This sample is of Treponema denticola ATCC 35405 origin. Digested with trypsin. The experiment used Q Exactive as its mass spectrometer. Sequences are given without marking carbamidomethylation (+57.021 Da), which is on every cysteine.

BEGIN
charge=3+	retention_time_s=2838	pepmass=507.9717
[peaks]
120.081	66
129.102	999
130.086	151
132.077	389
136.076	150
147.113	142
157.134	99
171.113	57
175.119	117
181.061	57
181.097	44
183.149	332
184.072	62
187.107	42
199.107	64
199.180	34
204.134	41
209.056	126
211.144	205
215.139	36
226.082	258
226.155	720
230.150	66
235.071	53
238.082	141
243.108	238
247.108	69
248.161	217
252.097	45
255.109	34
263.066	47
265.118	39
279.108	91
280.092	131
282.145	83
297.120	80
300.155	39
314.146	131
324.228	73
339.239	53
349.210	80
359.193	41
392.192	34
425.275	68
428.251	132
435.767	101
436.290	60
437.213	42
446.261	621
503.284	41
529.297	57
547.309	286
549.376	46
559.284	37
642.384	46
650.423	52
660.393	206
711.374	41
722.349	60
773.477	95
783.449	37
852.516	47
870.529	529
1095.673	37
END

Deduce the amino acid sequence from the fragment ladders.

Precursor (3+) at m/z 507.9717: neutral mass 1520.893 Da.

y ladder, read from the C-terminal end, beginning with water plus a proton (19.018):
y1 147.113: +128.095 = K
y2 248.161: +101.048 = T
y3 349.210: +101.049 = T
y4 446.261: +97.051 = P
y5 547.309: +101.048 = T
y6 660.393: +113.084 = L/I
y7 773.477: +113.084 = L/I
y8 870.529: +97.052 = P
y10 1095.673: +225.144 = a gap that could be K + P
The last y ion falls 426.23 short of MH+, which corresponds to an unread stretch

The b ions, taken from the N-terminus, build up from a proton (1.007):
b2 243.108: +242.101 = a gap that could be N + Q
b3 314.146: +71.038 = A

From b 314.146, y 1095.673 and the neutral mass: 113.09 = L/I

Partial sequence: <242.101>AL<225.144>PLLTPTTK. Any L could be I.

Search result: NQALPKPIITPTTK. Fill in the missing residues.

- NQ: calculated 242.102, observed 242.101
- PK: calculated 225.148, observed 225.144
Its calculated mass is 1520.893 Da, and the precursor gives 1520.893.

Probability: 99%
Annotated peaks:
- 129.102: y1-H2O
- 226.155: int. PK
- 446.261: y4
- 870.529: y8
- 183.149: int. LP-CO
- 547.309: y5
- 226.082: b2-NH3
- 243.108: b2
- 248.161: y2
- 660.393: y6
- 211.144: int. LP
- 130.086: y1-NH3
- 147.113: y1
- 428.251: y4-H2O
- 314.146: b3
- 435.767: y8²⁺
- 773.477: y7
- 282.145: int. TPT-H2O
- 297.120: b3-NH3
- 349.210: y3
- 324.228: int. PII
- 425.275: int. PIIT
- 230.150: y2-H2O
- 199.107: int. TP
- 436.290: int. LPKP
- 529.297: y5-H2O
- 171.113: int. TP-CO
- 339.239: int. LPK
- 650.423: int. PKPIIT
- 852.516: y8-H2O
- 549.376: int. PKPII
- 642.384: y6-H2O
- 181.097: int. TP-H2O
- 300.155: int. TPT
- 1095.673: y10
- 215.139: int. IT